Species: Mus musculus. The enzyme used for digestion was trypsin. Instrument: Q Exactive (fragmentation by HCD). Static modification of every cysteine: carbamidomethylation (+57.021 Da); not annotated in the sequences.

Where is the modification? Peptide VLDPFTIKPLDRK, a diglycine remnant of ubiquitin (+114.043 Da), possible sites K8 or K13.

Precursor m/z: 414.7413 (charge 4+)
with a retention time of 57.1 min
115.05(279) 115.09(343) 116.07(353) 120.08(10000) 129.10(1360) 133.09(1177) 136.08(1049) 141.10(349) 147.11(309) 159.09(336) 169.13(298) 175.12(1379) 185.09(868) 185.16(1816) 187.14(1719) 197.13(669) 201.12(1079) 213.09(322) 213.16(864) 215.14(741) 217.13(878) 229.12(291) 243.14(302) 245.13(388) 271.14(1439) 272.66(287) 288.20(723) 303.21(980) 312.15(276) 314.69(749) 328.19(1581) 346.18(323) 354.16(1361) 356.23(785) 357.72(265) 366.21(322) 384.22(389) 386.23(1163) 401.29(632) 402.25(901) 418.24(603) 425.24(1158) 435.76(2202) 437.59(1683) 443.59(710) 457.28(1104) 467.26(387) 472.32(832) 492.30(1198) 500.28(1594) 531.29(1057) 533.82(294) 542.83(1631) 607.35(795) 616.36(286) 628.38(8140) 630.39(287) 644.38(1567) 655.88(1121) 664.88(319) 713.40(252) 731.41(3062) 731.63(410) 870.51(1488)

K8 is the site: VLDPFTIK(+114.04)PLDRK. ion(s): y2 at 303.21, y5^2 at 314.69 and y5 at 628.38 | fits: K8 | does not fit: K13.

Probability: 0.99
Interpreted peaks:
120.08 imm(F)
129.10 y1-H2O
147.11 y1
185.09 DP-CO internal
185.16 a2
187.14 TI-CO internal
197.13 TI-H2O internal
201.12 LD-CO internal
213.09 DP internal
213.16 b2
215.14 TI internal
217.13 PF-CO internal
229.12 LD internal
245.13 PF internal
303.21 y2
314.69 y5^2
328.19 b3
346.18 PFT internal
356.23 IK(+114.04) internal
418.24 y3
425.24 b4
435.76 y6^2
443.59 y10^3
457.28 TIK(+114.04) internal
492.30 y7^2
533.82 y8-H2O^2
542.83 y8^2
607.35 y9-H2O^2
616.36 y9^2
628.38 y5
655.88 y10-H2O^2
664.88 y10^2
870.51 y6